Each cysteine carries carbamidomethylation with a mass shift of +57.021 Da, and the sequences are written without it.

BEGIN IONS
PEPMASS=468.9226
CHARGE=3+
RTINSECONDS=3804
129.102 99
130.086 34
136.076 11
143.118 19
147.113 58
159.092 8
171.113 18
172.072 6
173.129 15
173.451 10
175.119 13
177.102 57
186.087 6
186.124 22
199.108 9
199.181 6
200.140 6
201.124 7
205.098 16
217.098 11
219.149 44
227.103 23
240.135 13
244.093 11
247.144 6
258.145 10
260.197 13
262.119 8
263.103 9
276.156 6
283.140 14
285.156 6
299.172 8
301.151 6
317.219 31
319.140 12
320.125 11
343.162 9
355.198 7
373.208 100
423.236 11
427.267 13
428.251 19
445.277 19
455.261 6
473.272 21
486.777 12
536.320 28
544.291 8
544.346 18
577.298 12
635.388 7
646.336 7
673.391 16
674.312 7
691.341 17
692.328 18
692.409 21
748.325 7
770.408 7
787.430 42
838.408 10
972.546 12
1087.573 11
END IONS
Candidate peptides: {"LGFDGKNEVQGLK": "99%"}
Elemental formula: C62H101N17O20
Monoisotopic mass: 1403.7409 Da
Error: +3.6 ppm
Matched intensity: 44%
Bonds covered: 11 of 12
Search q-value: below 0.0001
Source protein: ATP-dependent zinc metalloprotease FtsH (hflB, D5RDE4)
Species: Fusobacterium nucleatum
Observed mass: 1403.746 Da
Order taken from the database: G5-K6
Ions assigned: 129.102 -> y1-H2O | 130.086 -> y1-NH3 | 143.118 -> a2 | 147.113 -> y1 | 171.113 -> b2 | 260.197 -> y2 | 285.156 -> int(VQG) | 299.172 -> int(QGL) | 301.151 -> b6-NH3^2 | 317.219 -> y3 | 320.125 -> int(GFD) | 343.162 -> int(NEV) | 427.267 -> y4-H2O | 428.251 -> y4-NH3 | 445.277 -> y4 | 486.777 -> y9^2 | 544.291 -> y10^2 | 544.346 -> y5 | 646.336 -> y12^2 | 673.391 -> y6 | 770.408 -> y7-NH3 | 787.430 -> y7 | 972.546 -> y9 | 1087.573 -> y10

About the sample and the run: The origin of the sample is Fusobacterium nucleatum subsp. nucleatum ATCC 23726. Sample conditions: strain: ATCC 23726; material: cells; genome: NZ_CP028109.1. Proteins were subjected to digestion with trypsin. Spectra were recorded on Orbitrap Fusion using HCD fragmentation.